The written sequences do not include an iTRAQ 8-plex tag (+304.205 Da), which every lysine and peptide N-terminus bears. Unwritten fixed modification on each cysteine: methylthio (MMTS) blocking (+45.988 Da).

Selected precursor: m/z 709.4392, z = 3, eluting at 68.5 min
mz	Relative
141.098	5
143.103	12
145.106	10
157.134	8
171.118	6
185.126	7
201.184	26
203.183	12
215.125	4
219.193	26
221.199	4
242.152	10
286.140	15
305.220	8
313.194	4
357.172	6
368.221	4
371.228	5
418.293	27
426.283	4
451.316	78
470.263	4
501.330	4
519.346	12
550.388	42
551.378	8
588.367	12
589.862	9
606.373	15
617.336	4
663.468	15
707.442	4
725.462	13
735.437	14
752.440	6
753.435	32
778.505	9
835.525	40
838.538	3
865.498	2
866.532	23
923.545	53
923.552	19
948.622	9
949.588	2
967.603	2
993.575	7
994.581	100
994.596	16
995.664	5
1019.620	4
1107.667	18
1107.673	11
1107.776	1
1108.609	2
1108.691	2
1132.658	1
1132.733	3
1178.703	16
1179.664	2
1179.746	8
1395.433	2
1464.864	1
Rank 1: LTSFIGAIAIGDLVK (0.99)
Modifications: only the fixed ones | Calculated monoisotopic mass: 2125.2972 Da | Mass error: -0.7 ppm | Share of listed intensity explained: 61% | Protein match: T-complex protein 1 subunit beta (CCT2, P78371)
Explained peaks:
* 451.32 = y1
* 550.39 = y2
* 663.47 = y3
* 778.51 = y4
* 835.53 = y5
* 948.62 = y6
* 1019.62 = y7
* 1132.73 = y8
* 418.29 = b1
* 519.35 = b2
* 606.37 = b3
* 753.44 = b4
* 866.53 = b5
* 923.55 = b6
* 994.58 = b7
* 1107.67 = b8
* 1178.70 = b9
* 501.33 = b2-H2O
* 588.37 = b3-H2O
* 735.44 = b4-H2O
* 838.54 = a5
* 242.15 = int. IGA
* 286.14 = int. IGD

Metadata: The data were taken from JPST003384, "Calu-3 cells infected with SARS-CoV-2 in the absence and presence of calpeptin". Organism: Homo sapiens. Sample conditions: strain: Calu-3; material: cells. The protein sample was treated with trypsin for digestion. Which instrument? TripleTOF 5600.